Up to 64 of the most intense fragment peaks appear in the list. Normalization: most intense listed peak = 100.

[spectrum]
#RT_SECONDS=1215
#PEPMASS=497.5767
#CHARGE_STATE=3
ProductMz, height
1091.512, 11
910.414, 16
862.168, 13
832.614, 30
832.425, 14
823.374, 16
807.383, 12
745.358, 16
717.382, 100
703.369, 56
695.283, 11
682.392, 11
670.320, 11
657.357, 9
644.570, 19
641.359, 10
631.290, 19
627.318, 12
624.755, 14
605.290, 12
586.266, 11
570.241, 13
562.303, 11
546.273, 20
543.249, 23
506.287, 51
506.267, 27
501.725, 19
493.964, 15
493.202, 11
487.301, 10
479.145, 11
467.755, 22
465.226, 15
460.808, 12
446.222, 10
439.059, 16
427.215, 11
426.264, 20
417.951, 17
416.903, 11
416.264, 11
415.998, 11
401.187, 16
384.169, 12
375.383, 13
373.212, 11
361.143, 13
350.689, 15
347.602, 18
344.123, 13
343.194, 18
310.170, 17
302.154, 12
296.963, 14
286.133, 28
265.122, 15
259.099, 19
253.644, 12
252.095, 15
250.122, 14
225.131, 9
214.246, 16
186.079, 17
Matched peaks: {"y4": 506.287, "y4++": 253.644, "y6": 717.382, "y9++": 546.273, "y5-NH3++": 302.154}
Proposed sequence: TSPNYPNPNPHPR (confidence 35%)
Neutral mass: 1489.708 Da

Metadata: The material is from Mus musculus. Peptides were generated by digestion with trypsin. Spectra were acquired on impact II.